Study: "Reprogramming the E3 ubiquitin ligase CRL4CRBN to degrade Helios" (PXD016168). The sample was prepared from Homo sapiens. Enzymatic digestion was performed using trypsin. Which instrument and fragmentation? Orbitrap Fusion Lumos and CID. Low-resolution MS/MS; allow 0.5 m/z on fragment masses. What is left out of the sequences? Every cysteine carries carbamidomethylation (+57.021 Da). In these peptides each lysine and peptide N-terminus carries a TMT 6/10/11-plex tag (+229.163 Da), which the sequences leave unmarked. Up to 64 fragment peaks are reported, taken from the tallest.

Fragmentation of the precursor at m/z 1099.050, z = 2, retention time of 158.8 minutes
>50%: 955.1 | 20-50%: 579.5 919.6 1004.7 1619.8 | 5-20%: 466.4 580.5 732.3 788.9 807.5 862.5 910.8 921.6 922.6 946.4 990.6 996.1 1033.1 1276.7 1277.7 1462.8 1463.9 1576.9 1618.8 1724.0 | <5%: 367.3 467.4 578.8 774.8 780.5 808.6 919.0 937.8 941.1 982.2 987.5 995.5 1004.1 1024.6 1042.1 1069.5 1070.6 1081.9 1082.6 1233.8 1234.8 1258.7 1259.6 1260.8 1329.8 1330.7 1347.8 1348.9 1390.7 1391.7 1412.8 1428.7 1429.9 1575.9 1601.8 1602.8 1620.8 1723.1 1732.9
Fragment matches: y12 (1276.7), y13 (1390.7), y15 (1618.8), b1 (367.3), b2 (466.4), b3 (579.5), b5 (807.5), b6 (921.6), b9 (1233.8), b10 (1347.8), b11 (1462.8), b11++ (732.3), b12 (1575.9), b13 (1723.1), y12-H2O (1258.7), y12-NH3 (1259.6), y15-NH3 (1601.8), b10-H2O (1329.8), b10-NH3 (1330.7), a7 (990.6), b2 13C (467.4), b3 13C (580.5), b5 13C (808.6), b9 13C (1234.8), y12-NH3 13C (1260.8)
Peptide call: HVIPMNPNTNDLFNAVGD (prob. 0.99)
Molecular formula: C93[13C]4H150N25[15N]O30S
Share of listed intensity explained: 30%
Backbone bonds with an ion: 10 of 17
Precursor neutral mass: 2196.085 Da